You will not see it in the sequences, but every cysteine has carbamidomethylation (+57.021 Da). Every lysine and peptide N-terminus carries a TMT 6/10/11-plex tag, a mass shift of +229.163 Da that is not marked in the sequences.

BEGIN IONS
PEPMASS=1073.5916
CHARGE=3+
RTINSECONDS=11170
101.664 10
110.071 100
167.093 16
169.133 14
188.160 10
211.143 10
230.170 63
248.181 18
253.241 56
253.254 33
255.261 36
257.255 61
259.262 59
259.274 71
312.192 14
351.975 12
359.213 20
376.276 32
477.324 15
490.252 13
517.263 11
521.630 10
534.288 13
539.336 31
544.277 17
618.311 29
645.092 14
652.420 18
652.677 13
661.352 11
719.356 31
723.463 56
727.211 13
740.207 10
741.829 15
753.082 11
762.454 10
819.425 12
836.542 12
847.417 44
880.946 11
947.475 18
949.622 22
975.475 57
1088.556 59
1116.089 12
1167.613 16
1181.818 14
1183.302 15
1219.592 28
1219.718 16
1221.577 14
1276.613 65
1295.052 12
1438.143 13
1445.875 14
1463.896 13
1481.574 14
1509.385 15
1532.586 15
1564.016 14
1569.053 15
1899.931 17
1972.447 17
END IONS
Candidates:
#1 EMQTQQLMGHPVPLTSYVLIALYK - 0.99
PTMs: only the fixed ones | Chemical formula: C142[13C]8H242N32[15N]2O39S2 | Monoisotopic mass: 3217.7649 Da | Error: -3.7 ppm | Share of listed intensity explained: 47% | Backbone bonds with an ion: 15 of 23 | From protein: CD109 antigen (MGAL_10B009140, A0A8B6GYA0) | Protein positions: 1137-1160 | Protein's organism: Mytilus galloprovincialis | Order taken from the database: H10-V18
Matched peaks:
- 110.07: immonium H
- 1276.61: b9
- 230.17: cleaved tag
- 1088.56: b7
- 975.48: b6
- 723.46: y4
- 847.42: b5
- 376.28: y1
- 719.36: b4
- 539.34: y2
- 618.31: b3
- 1219.59: b8
- 949.62: y6
- 359.21: b1
- 947.48: a6
- 652.42: y3
- 312.19: int(PLT)
- 490.25: b2
- 819.43: a5
- 836.54: y5
- 661.35: int(PLTSYV)

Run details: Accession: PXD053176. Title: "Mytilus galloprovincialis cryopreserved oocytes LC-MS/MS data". The sample material stems from Mytilus galloprovincialis. The sample: material: oocytes; multiplexed conditions: seawater control, DMSO 1.5 M, ethylene glycol 1.5 M, each cryoprotectant with flash freezing or monitored slow freezing; fraction: 8. enzyme=trypsin. These spectra were measured on LTQ Orbitrap Elite.